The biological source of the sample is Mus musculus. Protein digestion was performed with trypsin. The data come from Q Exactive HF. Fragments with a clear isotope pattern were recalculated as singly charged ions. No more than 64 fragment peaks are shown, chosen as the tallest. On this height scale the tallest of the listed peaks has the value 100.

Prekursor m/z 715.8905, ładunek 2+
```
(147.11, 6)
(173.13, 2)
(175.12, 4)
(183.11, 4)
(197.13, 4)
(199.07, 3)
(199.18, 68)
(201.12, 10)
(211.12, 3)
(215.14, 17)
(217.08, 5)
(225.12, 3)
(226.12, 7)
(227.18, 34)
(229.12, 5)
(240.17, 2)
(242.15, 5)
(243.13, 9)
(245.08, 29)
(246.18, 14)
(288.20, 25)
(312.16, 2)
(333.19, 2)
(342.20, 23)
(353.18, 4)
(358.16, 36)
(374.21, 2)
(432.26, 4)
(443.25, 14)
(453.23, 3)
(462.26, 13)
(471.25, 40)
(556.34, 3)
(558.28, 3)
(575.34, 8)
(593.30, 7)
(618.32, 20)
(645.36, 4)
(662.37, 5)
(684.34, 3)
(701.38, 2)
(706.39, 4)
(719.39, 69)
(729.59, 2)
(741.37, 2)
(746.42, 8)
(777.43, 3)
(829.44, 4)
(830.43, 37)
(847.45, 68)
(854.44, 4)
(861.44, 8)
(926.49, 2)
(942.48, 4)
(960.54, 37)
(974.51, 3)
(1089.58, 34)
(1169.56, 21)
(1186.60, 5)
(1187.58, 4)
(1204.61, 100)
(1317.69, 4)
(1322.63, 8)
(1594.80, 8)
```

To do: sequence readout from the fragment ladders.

With m/z 715.8905 and charge 2+, the precursor has a neutral mass of 1429.766 Da.

The y series is read from the C-terminus and starts from water plus a proton (19.018):
y1 147.11: +128.09 = K
y2 246.18: +99.07 = V
y4 462.26: +216.08 = perhaps C + L/I, or D + T, or E + S (order unknown)
y5 575.34: +113.08 = L/I
y6 662.37: +87.03 = S
y7 719.39: +57.02 = G
y8 847.45: +128.06 = Q
y9 960.54: +113.09 = L/I
y10 1089.58: +129.04 = E
y11 1204.61: +115.03 = D
y12 1317.69: +113.08 = L/I
Last y ion to whole peptide (MH+): 113.08 = L/I

b fragments, read from the N-terminus, starting with one proton (1.007):
b2 227.18: +226.17 = possibly L/I + L/I
b3 342.20: +115.02 = D
b4 471.25: +129.05 = E

From these steps alone: LLDELQGSL<216.08>VK. Any L could be I.

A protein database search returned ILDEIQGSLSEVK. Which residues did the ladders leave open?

216.08 = SE (calculated 216.075)
Total: 1429.766 Da calculated, 1429.766 Da from the precursor.

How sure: secure, 99%
Matched peaks: 147.11 = y1, 173.13 = internal SL-CO, 183.11 = internal SL-H2O, 199.07 = internal SE-H2O, 199.18 = a2, 201.12 = internal SL, 215.14 = internal EI-CO, 217.08 = internal SE, 225.12 = internal EI-H2O, 227.18 = b2, 229.12 = internal LD, 242.15 = internal IQ, 243.13 = internal EI, 245.08 = internal DE, 246.18 = y2, 342.20 = b3, 358.16 = internal LDE, 443.25 = a4, 453.23 = b4-H2O, 462.26 = y4, 471.25 = b4, 575.34 = y5, 662.37 = y6, 701.38 = y7-H2O, 719.39 = y7, 829.44 = y8-H2O, 830.43 = y8-NH3, 847.45 = y8, 960.54 = y9, 1089.58 = y10, 1186.60 = y11-H2O, 1187.58 = y11-NH3, 1204.61 = y11, 1317.69 = y12